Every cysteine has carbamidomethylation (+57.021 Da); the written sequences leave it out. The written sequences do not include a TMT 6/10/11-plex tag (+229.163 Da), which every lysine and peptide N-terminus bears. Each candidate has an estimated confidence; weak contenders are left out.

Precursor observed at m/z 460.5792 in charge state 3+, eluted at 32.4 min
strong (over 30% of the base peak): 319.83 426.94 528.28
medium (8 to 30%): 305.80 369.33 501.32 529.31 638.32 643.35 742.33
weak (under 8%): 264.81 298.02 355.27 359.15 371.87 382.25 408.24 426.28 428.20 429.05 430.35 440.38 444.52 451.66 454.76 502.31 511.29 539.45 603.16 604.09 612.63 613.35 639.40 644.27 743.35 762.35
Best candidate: EAAHVDPQQR
How sure: 99%
Calculated mass: 1378.7156 Da; Cleavages seen: 5 of 9; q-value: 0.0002; Taxon: Paratrimastix pyriformis
What each peak is:
y(4)^2 264.81
b(4)^2 319.83
b(5)^2 369.33
y(6)^2 371.87
b(6)^2 426.94
b(2) 430.35
y(7)^2 440.38
b(3) 501.32
y(4) 528.28
y(4)+i 529.31
b(4) 638.32
b(4)+i 639.40
y(5) 643.35
y(5)+i 644.27
y(6) 742.33
y(6)+i 743.35

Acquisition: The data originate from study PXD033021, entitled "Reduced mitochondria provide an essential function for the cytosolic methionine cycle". Source species: Paratrimastix pyriformis. Conditions of this sample: material: cells; tmt channels: differential centrifugation subcellular fractions (LOPIT). Cleavage enzyme: trypsin. Recorded with CID fragmentation (instrument: Orbitrap Fusion). Fragment tolerance: 0.5 m/z.